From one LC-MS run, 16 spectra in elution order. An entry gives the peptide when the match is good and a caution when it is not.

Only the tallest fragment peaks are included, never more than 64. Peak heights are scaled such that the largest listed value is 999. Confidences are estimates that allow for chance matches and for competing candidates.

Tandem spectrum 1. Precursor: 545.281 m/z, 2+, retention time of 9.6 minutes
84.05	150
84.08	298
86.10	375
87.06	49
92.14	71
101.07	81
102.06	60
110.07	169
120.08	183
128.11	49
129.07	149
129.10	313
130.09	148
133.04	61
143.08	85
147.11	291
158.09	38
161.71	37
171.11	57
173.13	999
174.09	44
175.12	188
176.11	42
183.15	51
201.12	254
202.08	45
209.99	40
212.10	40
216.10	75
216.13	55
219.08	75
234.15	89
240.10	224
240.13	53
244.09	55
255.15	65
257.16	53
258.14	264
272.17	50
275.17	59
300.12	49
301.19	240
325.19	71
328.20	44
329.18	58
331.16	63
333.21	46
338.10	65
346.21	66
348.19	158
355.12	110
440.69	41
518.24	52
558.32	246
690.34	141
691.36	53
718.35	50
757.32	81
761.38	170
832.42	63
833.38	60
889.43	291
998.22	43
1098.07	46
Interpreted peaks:
| m/z | ion |
|---|---|
| 147.11 | y1 |
| 275.17 | y2 |
| 346.21 | y3 |
| 690.34 | y6 |
| 761.38 | y7 |
| 832.42 | y8 |
| 889.43 | y9 |
| 201.12 | b2 |
| 258.14 | b3 |
| 329.18 | b4 |
| 129.10 | y1-H2O |
| 130.09 | y1-NH3 |
| 257.16 | y2-H2O |
| 328.20 | y3-H2O |
| 240.13 | b3-H2O |
| 173.13 | a2 |
| 301.19 | a4 |
| 129.07 | internal-GA |
| 143.08 | internal-AA |
| 171.11 | internal-LG |
| 216.10 | internal-SQ |
| 84.05 | imm E-H2O |
| 84.08 | imm K-NH3 |
| 86.10 | imm L/I |
| 101.07 | imm Q |
| 102.06 | imm E |
Call: SLGAASQEAQK
Match probability: 0.99
Bonds covered: 7 of 10
Order not shown by the fragments: S1-L2, S6-E8

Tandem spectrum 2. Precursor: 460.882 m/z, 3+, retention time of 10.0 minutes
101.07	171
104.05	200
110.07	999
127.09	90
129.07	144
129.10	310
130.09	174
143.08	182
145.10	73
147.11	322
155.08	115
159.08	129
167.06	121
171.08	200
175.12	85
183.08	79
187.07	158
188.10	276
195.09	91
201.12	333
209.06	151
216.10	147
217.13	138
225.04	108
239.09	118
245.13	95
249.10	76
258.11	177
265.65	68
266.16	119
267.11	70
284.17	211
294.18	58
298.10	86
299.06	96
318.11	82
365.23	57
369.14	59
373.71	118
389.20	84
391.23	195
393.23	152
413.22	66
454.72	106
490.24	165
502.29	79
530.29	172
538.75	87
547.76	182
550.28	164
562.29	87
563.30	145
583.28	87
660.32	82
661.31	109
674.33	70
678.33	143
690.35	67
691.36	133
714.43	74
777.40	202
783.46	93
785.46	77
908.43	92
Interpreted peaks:
| m/z | ion |
|---|---|
| 147.11 | y1 |
| 284.17 | y2 |
| 413.22 | y3 |
| 550.28 | y4 |
| 678.33 | y5 |
| 777.40 | y6 |
| 389.20 | y6++ |
| 908.43 | y7 |
| 454.72 | y7++ |
| 490.24 | y8++ |
| 547.76 | y9++ |
| 583.28 | y10++ |
| 216.10 | b2 |
| 129.10 | y1-H2O |
| 130.09 | y1-NH3 |
| 266.16 | y2-H2O |
| 660.32 | y5-H2O |
| 661.31 | y5-NH3 |
| 538.75 | y9-H2O++ |
| 188.10 | a2 |
| 159.08 | internal-AD-CO |
| 187.07 | internal-AD |
| 249.10 | internal-HE-H2O |
| 258.11 | internal-ADA |
| 267.11 | internal-HE |
| 318.11 | internal-DAM |
| 101.07 | imm Q |
| 104.05 | imm M |
| 110.07 | imm H |
Call: NTADAMVQHEHK
Match probability: 0.99
Bonds covered: 10 of 11
Order not shown by the fragments: N1-T2

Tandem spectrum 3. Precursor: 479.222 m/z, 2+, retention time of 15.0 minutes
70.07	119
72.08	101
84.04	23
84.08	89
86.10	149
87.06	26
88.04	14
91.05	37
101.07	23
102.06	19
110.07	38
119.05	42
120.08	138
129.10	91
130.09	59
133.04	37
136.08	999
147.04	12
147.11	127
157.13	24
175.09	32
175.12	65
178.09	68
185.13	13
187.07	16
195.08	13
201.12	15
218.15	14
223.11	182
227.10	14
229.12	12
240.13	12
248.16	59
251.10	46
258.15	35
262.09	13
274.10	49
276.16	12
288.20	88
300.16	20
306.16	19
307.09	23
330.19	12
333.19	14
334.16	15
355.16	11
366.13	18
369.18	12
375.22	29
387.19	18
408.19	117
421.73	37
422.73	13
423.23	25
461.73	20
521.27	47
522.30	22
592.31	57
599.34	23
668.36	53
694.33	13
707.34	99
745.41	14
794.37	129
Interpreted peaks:
| m/z | ion |
|---|---|
| 147.11 | y1 |
| 248.16 | y2 |
| 408.19 | y3 |
| 521.27 | y4 |
| 592.31 | y5 |
| 707.34 | y6 |
| 794.37 | y7 |
| 251.10 | b2 |
| 366.13 | b3 |
| 129.10 | y1-H2O |
| 130.09 | y1-NH3 |
| 223.11 | a2 |
| 157.13 | internal-AL-CO |
| 185.13 | internal-AL |
| 187.07 | internal-DA |
| 262.09 | internal-C(cam)T |
| 274.10 | internal-SDA |
| 300.16 | internal-DAL |
| 84.08 | imm K-NH3 |
| 86.10 | imm L/I |
| 88.04 | imm D |
| 133.04 | imm C(cam) |
| 136.08 | imm Y |
Call: YSDALC(cam)TK
Match probability: 0.99
Bonds covered: 7 of 7
Order not shown by the fragments: none

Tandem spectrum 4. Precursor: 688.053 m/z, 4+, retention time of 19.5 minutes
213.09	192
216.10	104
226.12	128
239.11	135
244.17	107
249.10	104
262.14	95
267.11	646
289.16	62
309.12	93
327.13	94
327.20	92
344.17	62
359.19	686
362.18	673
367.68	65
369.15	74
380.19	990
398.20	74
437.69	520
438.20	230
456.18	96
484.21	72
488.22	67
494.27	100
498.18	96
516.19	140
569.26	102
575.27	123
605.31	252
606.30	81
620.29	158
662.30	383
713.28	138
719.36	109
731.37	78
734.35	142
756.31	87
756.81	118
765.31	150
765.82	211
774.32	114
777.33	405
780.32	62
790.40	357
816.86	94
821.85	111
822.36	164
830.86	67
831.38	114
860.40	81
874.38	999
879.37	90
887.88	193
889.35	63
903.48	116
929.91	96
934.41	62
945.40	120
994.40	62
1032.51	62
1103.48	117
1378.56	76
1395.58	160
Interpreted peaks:
| m/z | ion |
|---|---|
| 262.14 | y2 |
| 359.19 | y3 |
| 575.27 | y5 |
| 662.30 | y6 |
| 777.33 | y7 |
| 874.38 | y8 |
| 437.69 | y8++ |
| 488.22 | y9++ |
| 267.11 | b2 |
| 380.19 | b3 |
| 605.31 | b5 |
| 734.35 | b6 |
| 367.68 | b6++ |
| 774.32 | b14++ |
| 830.86 | b15++ |
| 887.88 | b16++ |
| 249.10 | b2-H2O |
| 362.18 | b3-H2O |
| 765.31 | b14-H2O++ |
| 821.85 | b15-H2O++ |
| 822.36 | b15-NH3++ |
| 879.37 | b16-NH3++ |
| 239.11 | a2 |
| 213.09 | internal-PD |
| 216.10 | internal-NT |
| 226.12 | internal-PQ |
| 484.21 | internal-PQEE |
| 516.19 | internal-PDSSE |
| 765.82 | b14-H2O++ isotope |
Call: HEIPQEENDSGHSSINTPDSSEPDK
Match probability: 0.99
Bonds covered: 13 of 24
Order not shown by the fragments: H1-E2, P4-Q5, E7-S14, S21-E22, D24-K25

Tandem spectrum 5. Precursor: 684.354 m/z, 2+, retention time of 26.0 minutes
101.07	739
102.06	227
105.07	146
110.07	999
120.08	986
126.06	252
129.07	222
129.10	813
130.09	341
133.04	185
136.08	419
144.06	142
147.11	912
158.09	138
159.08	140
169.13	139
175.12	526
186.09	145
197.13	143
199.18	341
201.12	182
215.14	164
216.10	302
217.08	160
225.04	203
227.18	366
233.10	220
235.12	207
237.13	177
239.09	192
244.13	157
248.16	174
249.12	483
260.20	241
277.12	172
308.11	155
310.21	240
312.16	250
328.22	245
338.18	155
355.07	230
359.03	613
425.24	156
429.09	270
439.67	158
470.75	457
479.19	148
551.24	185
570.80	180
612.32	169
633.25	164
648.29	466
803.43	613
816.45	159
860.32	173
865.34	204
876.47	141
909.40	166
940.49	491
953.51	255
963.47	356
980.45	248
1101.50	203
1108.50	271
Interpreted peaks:
| m/z | ion |
|---|---|
| 147.11 | y1 |
| 260.20 | y2 |
| 816.45 | y7 |
| 953.51 | y8 |
| 612.32 | y12++ |
| 980.45 | b11 |
| 1108.50 | b12 |
| 129.10 | y1-H2O |
| 130.09 | y1-NH3 |
| 101.07 | imm Q |
| 102.06 | imm E |
| 110.07 | imm H |
Call: SGGGGVHDELAQLK
Match probability: 0.99
Bonds covered: 6 of 13
Order not shown by the fragments: S1-G2, G3-V6, D8-A11

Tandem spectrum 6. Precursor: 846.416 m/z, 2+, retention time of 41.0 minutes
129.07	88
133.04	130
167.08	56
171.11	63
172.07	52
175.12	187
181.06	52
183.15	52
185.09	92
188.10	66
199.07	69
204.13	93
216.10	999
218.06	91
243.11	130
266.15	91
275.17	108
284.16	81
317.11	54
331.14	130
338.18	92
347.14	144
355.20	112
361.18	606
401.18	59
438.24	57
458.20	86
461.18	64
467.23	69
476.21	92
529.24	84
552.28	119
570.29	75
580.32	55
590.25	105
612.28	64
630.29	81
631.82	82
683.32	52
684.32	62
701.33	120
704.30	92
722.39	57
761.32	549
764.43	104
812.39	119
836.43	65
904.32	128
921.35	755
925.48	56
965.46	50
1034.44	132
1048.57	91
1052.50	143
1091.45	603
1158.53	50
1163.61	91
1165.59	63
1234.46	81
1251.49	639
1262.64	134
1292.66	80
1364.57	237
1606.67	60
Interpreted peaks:
| m/z | ion |
|---|---|
| 204.13 | y2 |
| 275.17 | y3 |
| 438.24 | y4 |
| 552.28 | y5 |
| 722.39 | y7 |
| 836.43 | y8 |
| 965.46 | y9 |
| 1052.50 | y10 |
| 1165.59 | y11 |
| 1262.64 | y12 |
| 631.82 | y12++ |
| 171.11 | b2 |
Call: LGGDSPLSENGLNYAGK
Match probability: 0.90
Bonds covered: 11 of 16
Order not shown by the fragments: L1-G2, G3-S5, G11-L12, G16-K17

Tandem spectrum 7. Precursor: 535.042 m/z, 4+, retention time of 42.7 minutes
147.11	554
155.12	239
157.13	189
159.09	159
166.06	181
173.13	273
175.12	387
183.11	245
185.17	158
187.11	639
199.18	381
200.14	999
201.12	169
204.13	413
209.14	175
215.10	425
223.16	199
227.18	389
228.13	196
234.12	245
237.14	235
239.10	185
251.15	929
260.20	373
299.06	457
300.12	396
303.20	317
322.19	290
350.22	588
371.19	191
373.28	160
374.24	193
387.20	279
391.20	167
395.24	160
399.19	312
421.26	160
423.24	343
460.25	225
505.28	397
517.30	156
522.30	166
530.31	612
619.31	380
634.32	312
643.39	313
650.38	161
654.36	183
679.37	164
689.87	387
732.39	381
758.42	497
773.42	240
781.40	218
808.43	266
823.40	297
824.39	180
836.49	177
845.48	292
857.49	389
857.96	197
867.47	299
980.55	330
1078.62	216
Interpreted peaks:
| m/z | ion |
|---|---|
| 147.11 | y1 |
| 260.20 | y2 |
| 373.28 | y3 |
| 650.38 | y5 |
| 836.49 | y7 |
| 1078.62 | y9 |
| 808.43 | y15++ |
| 857.96 | y16++ |
| 679.37 | y19+++ |
| 423.24 | b4 |
| 522.30 | b5 |
| 395.24 | a4 |
Call: TALHVAASNGHLESVNYLLK
Match probability: 0.90
Bonds covered: 9 of 19
Order not shown by the fragments: A2-H4, A6-H11, L12-E13, S14-V15, N16-Y17
Further peaks fit a co-eluting peptide: IHVTQEDFEMAVGK (3+), giving y2 204.13, b2 251.15, y3 303.20, b3 350.22, y4 374.24, y5 505.28, y6 634.32, y7 781.40, b7 823.40

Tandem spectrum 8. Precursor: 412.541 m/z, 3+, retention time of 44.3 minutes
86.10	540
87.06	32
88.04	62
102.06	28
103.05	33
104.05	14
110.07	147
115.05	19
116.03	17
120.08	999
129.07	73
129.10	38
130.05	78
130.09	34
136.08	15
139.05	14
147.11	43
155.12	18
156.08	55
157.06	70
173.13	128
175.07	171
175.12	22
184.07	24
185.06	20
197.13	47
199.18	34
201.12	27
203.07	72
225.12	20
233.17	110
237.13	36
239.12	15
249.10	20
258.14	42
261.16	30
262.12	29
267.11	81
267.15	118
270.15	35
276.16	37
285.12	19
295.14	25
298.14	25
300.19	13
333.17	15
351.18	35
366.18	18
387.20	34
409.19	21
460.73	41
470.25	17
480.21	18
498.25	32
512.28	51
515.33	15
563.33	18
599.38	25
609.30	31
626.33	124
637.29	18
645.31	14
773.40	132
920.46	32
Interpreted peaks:
| m/z | ion |
|---|---|
| 147.11 | y1 |
| 276.16 | y2 |
| 512.28 | y4 |
| 626.33 | y5 |
| 773.40 | y6 |
| 387.20 | y6++ |
| 920.46 | y7 |
| 460.73 | y7++ |
| 203.07 | b2 |
| 129.10 | y1-H2O |
| 130.09 | y1-NH3 |
| 258.14 | y2-H2O |
| 609.30 | y5-NH3 |
| 185.06 | b2-H2O |
| 298.14 | b3-H2O |
| 88.04 | a1 |
| 175.07 | a2 |
| 173.13 | internal-SL-CO |
| 201.12 | internal-SL |
| 233.17 | internal-LF-CO |
| 237.13 | internal-VH |
| 239.12 | internal-HE-CO |
| 249.10 | internal-HE-H2O |
| 261.16 | internal-LF |
| 262.12 | internal-FN |
| 267.11 | internal-HE |
| 267.15 | internal-FF-CO |
| 295.14 | internal-FF |
| 351.18 | internal-NVH |
| 366.18 | internal-VHE |
| 409.19 | internal-FFN |
| 498.25 | internal-FNVH |
| 86.10 | imm L/I |
| 87.06 | imm N |
| 102.06 | imm E |
| 110.07 | imm H |
| 120.08 | imm F |
Call: DSLFFNVHEK
Match probability: 0.99
Bonds covered: 7 of 9
Order not shown by the fragments: D1-S2, V7-H8

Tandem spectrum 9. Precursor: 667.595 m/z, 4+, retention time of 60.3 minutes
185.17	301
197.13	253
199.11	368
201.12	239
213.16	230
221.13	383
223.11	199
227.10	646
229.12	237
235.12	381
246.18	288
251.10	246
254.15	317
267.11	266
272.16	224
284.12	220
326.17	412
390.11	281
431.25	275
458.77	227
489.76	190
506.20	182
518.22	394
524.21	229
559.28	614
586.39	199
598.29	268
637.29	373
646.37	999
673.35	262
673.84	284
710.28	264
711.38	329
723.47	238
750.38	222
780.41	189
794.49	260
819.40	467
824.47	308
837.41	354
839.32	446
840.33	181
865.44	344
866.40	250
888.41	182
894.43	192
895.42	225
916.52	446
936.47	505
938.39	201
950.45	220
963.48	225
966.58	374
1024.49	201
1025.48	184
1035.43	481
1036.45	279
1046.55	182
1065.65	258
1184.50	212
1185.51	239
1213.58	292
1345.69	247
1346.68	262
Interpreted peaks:
| m/z | ion |
|---|---|
| 246.18 | y2 |
| 586.39 | y6 |
| 794.49 | y8 |
| 966.58 | y10 |
| 1065.65 | y11 |
| 646.37 | y13++ |
| 431.25 | y13+++ |
| 251.10 | b2 |
| 598.29 | b5 |
| 711.38 | b6 |
| 824.47 | b7 |
| 1213.58 | b10 |
| 223.11 | a2 |
| 254.15 | internal-VTA-H2O |
| 272.16 | internal-VTA |
| 326.17 | internal-PEV |
| 390.11 | internal-C(cam)ND |
Call: YSPHLLLC(cam)NDYPEVTAAHVVAAVK
Match probability: 0.90
Bonds covered: 11 of 23
Order not shown by the fragments: Y1-S2, P3-L5, C8-D10, P12-E13, T15-A16, A17-H18, V19-A22, V23-K24

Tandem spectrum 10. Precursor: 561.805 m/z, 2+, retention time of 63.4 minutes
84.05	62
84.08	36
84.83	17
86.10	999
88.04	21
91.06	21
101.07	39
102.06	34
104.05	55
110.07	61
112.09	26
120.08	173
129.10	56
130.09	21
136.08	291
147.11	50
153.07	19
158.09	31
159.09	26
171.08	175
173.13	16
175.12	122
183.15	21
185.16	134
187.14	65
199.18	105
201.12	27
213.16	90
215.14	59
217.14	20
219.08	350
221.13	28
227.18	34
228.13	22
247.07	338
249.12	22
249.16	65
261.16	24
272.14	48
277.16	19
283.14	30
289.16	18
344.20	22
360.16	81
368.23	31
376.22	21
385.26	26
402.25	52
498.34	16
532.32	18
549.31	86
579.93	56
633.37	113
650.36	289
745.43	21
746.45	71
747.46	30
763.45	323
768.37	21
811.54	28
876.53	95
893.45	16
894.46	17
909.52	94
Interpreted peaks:
| m/z | ion |
|---|---|
| 175.12 | y1 |
| 289.16 | y2 |
| 402.25 | y3 |
| 549.31 | y4 |
| 650.36 | y5 |
| 763.45 | y6 |
| 876.53 | y7 |
| 247.07 | b2 |
| 360.16 | b3 |
| 158.09 | y1-NH3 |
| 272.14 | y2-NH3 |
| 745.43 | y6-H2O |
| 88.04 | a1 |
| 219.08 | a2 |
| 187.14 | internal-LT-CO |
| 199.18 | internal-IL-CO |
| 215.14 | internal-LT |
| 221.13 | internal-TF-CO |
| 227.18 | internal-IL |
| 228.13 | internal-IN |
| 249.12 | internal-TF |
| 86.10 | imm L/I |
| 104.05 | imm M |
| 112.09 | imm R-NH3 |
| 120.08 | imm F |
Call: DMILTFINR
Match probability: 0.99
Bonds covered: 7 of 8
Order not shown by the fragments: D1-M2
Further peaks fit a co-eluting peptide: VLYITFPIR (2+), giving b2 213.16, b3 376.22, y3 385.26, y5 633.37, y6 746.45, y7 909.52

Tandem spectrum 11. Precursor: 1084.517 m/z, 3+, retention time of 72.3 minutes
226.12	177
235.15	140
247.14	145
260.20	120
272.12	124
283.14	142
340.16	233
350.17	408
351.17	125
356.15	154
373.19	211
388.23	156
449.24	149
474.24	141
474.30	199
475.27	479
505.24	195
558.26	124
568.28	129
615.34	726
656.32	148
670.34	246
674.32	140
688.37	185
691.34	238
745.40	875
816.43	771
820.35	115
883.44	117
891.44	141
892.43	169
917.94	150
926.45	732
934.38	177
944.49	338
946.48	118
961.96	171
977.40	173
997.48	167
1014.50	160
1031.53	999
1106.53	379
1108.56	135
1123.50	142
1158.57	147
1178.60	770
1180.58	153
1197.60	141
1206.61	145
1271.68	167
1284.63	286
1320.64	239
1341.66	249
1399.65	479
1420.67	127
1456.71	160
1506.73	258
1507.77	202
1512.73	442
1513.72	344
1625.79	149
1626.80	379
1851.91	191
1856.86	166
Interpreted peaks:
| m/z | ion |
|---|---|
| 260.20 | y2 |
| 615.34 | y5 |
| 891.44 | y7 |
| 1106.53 | y9 |
| 1320.64 | y11 |
| 1506.73 | y13 |
| 272.12 | b3 |
| 670.34 | b7 |
| 883.44 | b9 |
Call: VGDAIDVVNNDQEYNVSVDVSQFEPEELK
Match probability: 0.90
Bonds covered: 9 of 28
Order not shown by the fragments: V1-D3, A4-V7, V8-N9, N10-V16, S17-V18, D19-V20, S21-Q22, F23-E24, P25-E27, L28-K29

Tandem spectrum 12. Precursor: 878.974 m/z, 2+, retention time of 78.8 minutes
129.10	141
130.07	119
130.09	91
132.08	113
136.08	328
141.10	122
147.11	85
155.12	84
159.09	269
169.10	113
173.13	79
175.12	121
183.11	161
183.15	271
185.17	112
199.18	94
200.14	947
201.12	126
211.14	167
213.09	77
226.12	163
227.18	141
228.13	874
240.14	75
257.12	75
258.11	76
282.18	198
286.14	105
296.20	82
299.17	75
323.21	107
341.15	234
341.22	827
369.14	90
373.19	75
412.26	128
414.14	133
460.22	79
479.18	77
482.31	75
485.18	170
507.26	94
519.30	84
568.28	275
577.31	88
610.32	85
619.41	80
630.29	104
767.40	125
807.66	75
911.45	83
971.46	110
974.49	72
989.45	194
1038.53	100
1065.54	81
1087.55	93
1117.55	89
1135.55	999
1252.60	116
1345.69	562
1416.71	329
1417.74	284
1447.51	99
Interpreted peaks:
| m/z | ion |
|---|---|
| 147.11 | y1 |
| 577.31 | y5 |
| 1135.55 | y10 |
| 568.28 | y10++ |
| 1345.69 | y12 |
| 1416.71 | y13 |
| 228.13 | b2 |
| 341.22 | b3 |
| 412.26 | b4 |
| 129.10 | y1-H2O |
| 130.09 | y1-NH3 |
| 1117.55 | y10-H2O |
| 323.21 | b3-H2O |
| 200.14 | a2 |
| 141.10 | internal-AP-CO |
| 169.10 | internal-AP |
| 183.15 | internal-PI-CO |
| 199.18 | internal-LI-CO |
| 211.14 | internal-PI |
| 226.12 | internal-PQ |
| 227.18 | internal-LI |
| 282.18 | internal-IAP |
| 341.15 | internal-PQD |
| 630.29 | internal-PQDFAA |
Call: NLIAPIPQDFAAMLDK
Match probability: 0.90
Bonds covered: 6 of 15
Order not shown by the fragments: N1-L2, P5-I6, P7-A11, A12-D15

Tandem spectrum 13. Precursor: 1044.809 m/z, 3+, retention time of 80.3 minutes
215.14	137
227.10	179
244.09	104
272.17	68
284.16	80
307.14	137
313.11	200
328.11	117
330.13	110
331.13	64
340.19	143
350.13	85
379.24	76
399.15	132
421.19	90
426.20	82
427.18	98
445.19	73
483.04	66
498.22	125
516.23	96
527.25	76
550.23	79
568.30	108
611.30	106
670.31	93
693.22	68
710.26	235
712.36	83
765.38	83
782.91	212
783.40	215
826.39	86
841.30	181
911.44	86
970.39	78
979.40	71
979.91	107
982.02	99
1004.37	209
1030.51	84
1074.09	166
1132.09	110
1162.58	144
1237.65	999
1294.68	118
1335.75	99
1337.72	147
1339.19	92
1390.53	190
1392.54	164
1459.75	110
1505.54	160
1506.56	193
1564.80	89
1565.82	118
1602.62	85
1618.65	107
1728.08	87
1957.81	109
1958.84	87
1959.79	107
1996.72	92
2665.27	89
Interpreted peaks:
| m/z | ion |
|---|---|
| 307.14 | y2 |
| 421.19 | y3 |
| 550.23 | y4 |
| 710.26 | y5 |
| 841.30 | y6 |
| 1004.37 | y7 |
| 1390.53 | y11 |
| 1505.54 | y12 |
| 1618.65 | y13 |
| 1957.81 | y16 |
| 979.40 | y16++ |
| 445.19 | b4 |
| 516.23 | b5 |
| 693.22 | y5-NH3 |
| 970.39 | y16-H2O++ |
| 427.18 | b4-H2O |
| 498.22 | b5-H2O |
| 611.30 | b6-H2O |
| 712.36 | b7-H2O |
| 783.40 | b8-H2O |
| 330.13 | internal-EEA |
| 340.19 | internal-PEL |
| 568.30 | internal-PELLD |
Call: SVEEALTAFVQPELLDGSNQYMC(cam)ENC(cam)K
Match probability: 0.90
Bonds covered: 12 of 26
Order not shown by the fragments: S1-E4, L6-Q11, P12-L14, G17-Q20, C26-K27

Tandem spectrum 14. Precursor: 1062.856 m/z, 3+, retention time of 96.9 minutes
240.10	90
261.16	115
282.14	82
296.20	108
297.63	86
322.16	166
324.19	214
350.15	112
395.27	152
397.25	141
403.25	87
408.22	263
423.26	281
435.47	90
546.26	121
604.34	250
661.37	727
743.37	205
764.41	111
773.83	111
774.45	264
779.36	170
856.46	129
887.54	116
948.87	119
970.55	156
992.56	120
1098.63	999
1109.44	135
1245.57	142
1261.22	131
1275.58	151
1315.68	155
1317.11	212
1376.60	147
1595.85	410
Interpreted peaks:
| m/z | ion |
|---|---|
| 261.16 | y3 |
| 408.22 | y4 |
| 604.34 | y6 |
| 661.37 | y7 |
| 774.45 | y8 |
| 887.54 | y9 |
| 1098.63 | y11 |
Call: VTGSTGDLFGDGMAIWYTSEPNILGPVFGGK
Match probability: 0.60

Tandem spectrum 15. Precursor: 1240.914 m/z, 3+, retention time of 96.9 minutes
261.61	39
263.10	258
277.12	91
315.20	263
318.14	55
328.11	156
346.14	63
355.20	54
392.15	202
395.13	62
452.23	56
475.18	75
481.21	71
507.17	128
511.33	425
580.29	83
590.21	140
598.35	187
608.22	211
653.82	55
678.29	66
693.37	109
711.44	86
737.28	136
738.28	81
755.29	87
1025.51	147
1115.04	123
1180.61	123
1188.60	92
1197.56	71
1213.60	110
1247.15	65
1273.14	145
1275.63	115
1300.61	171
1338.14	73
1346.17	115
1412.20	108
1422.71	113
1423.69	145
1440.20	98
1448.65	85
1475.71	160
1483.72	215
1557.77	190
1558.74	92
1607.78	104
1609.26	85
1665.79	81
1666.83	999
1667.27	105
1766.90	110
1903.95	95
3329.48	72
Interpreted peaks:
| m/z | ion |
|---|---|
| 315.20 | y3 |
| 511.33 | y5 |
| 598.35 | y6 |
| 711.44 | y7 |
| 1188.60 | y12 |
| 1275.63 | y13 |
| 1422.71 | y14 |
| 1666.83 | y16 |
| 1346.17 | y25++ |
| 1440.20 | y27++ |
| 1483.72 | y28++ |
| 1607.78 | y30++ |
| 263.10 | b2 |
| 392.15 | b3 |
| 507.17 | b4 |
| 608.22 | b5 |
| 755.29 | b6 |
| 1115.04 | y21-NH3++ |
| 590.21 | b5-H2O |
| 737.28 | b6-H2O |
| 277.12 | internal-FE |
| 355.20 | internal-SPVA |
| 481.21 | internal-QNTH |
Call: DFEDTFSGMFNAIQNTHVPFFSSSESSLSPVAPK
Match probability: 0.90
Bonds covered: 15 of 33
Order not shown by the fragments: D1-F2, G8-M9, F10-V18, P19-F20, S23-S27, P30-V31, A32-K34

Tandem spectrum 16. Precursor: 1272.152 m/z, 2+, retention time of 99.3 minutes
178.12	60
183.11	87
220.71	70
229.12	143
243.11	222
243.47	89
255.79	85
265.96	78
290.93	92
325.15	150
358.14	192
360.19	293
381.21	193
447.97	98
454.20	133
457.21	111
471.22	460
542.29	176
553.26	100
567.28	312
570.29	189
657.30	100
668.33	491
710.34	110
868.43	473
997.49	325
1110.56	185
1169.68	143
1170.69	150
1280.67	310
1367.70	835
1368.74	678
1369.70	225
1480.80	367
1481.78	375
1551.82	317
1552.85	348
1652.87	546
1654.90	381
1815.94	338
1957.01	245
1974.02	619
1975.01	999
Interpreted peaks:
| m/z | ion |
|---|---|
| 381.21 | y3 |
| 567.28 | y5 |
| 668.33 | y6 |
| 868.43 | y8 |
| 997.49 | y9 |
| 1110.56 | y10 |
| 1280.67 | y12 |
| 1367.70 | y13 |
| 1480.80 | y14 |
| 1551.82 | y15 |
| 1652.87 | y16 |
| 1815.94 | y17 |
| 1974.02 | y19 |
| 229.12 | b2 |
| 471.22 | b4 |
| 570.29 | b5 |
| 1957.01 | y19-NH3 |
| 325.15 | b3-H2O |
| 454.20 | b4-NH3 |
| 553.26 | b5-NH3 |
| 710.34 | b7-H2O |
| 542.29 | a5 |
| 243.11 | internal-NQ |
| 358.14 | internal-DNQ |
| 457.21 | internal-DNQV |
| 1975.01 | y19 isotope |
Call: LDNQVGTYTAISGLLESLTGESFK
Match probability: 0.99
Bonds covered: 15 of 23
Order not shown by the fragments: L1-D2, N3-Q4, G6-T7, G13-L14, S17-L18, G20-E21, S22-K24

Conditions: For digestion, trypsin was used. Peptides were fragmented with HCD.